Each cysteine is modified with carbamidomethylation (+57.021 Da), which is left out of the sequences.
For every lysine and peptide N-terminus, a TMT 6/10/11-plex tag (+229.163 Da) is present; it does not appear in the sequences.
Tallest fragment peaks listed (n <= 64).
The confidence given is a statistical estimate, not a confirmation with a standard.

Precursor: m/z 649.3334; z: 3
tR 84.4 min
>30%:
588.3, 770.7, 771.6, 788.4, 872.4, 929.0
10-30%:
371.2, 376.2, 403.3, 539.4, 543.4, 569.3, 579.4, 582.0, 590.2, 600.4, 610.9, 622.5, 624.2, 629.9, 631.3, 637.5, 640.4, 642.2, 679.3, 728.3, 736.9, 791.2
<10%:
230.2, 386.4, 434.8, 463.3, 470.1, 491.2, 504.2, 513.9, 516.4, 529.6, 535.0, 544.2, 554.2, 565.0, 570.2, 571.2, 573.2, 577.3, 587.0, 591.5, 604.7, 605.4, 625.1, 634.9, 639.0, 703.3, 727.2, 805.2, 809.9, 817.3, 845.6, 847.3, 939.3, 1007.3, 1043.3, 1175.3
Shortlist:
#1 EALVEPASES[Phospho]PRPALA: 85%
#2 EALVEPAS[Phospho]ESPRPALA: 15%
Calculated monoisotopic mass: 1944.9761 Da
Precursor error: +1.2 ppm
Share of listed intensity explained: 42%
Observed mass: 1944.978 Da
What each peak is (top candidate): 371.2 y4; 434.8 b6(2+); 504.2 y9(2+); 513.9 b8(2+); 539.4 y11-98(2+) or y10(2+); 543.4 b3; 569.3 b9-18(2+); 579.4 y11-18(2+); 588.3 y11(2+); 624.2 y6; 642.2 b4; 788.4 b12(2+); 791.2 y7; 872.4 b14(2+); 929.0 b15(2+); 939.3 b7; 1007.3 y9; 1175.3 y11

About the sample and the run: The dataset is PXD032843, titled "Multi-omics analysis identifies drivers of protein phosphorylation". The specimen is from Mus musculus. Recorded for this sample: strain: Collaborative Cross strains (mixed in multiplex); material: liver; treatment: fasted 6 hours; extract: Fe-NTA phosphopeptide enrichment; multiplexed samples: male and female mice of 58 Collaborative Cross strains plus pooled reference. Cleavage enzyme: trypsin. Tandem mass spectra were obtained by CID. Fragments were measured at unit resolution, so match them within 0.5 m/z.